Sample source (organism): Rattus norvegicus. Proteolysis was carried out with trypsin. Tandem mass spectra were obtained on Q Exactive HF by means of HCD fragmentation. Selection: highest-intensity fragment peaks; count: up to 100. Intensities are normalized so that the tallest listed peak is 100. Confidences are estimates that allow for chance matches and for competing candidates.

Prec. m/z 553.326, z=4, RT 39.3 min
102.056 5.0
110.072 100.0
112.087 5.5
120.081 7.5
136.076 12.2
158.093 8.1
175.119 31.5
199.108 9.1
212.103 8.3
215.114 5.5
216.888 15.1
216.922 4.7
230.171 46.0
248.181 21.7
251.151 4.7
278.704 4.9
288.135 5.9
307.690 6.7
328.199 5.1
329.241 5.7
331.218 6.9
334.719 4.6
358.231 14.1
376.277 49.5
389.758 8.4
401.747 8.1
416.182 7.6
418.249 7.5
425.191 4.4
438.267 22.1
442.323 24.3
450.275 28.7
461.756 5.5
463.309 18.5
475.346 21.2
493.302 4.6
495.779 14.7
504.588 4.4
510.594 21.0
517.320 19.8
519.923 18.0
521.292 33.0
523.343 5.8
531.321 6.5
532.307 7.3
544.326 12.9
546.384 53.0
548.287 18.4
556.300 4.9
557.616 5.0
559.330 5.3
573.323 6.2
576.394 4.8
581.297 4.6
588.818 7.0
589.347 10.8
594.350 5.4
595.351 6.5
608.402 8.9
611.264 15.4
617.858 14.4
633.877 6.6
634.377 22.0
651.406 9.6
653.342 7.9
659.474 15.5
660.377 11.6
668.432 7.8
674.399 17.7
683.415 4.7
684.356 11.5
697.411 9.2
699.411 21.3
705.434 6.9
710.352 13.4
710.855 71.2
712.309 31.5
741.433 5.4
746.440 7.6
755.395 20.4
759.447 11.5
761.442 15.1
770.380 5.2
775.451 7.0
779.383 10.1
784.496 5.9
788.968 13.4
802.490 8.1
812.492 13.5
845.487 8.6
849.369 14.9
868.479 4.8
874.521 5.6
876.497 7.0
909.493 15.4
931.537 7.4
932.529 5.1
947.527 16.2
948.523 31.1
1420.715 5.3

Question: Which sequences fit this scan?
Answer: (tmt)-QYLPNVK(tmt)PDSSFK(tmt), very strong, 99%

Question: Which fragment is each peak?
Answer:
- imm F, 120.081
- imm Y, 136.076
- whole tag, 230.171
- b1, 358.231
- y1, 376.277
- a2, 493.302
- b2, 521.292
- y2, 523.343
- y7++, 633.877
- b3, 634.377
- b7++, 651.406
- y8-H2O++, 674.399
- y8++, 683.415
- y4, 697.411
- y10++, 788.968
- b5, 845.487
- y6, 909.493
Looks chimeric with: (tmt)-TSVPFLGR (2+), giving y1 175.119, b2 418.249, b3 517.320, y5 589.347, b5 761.442, y7 775.451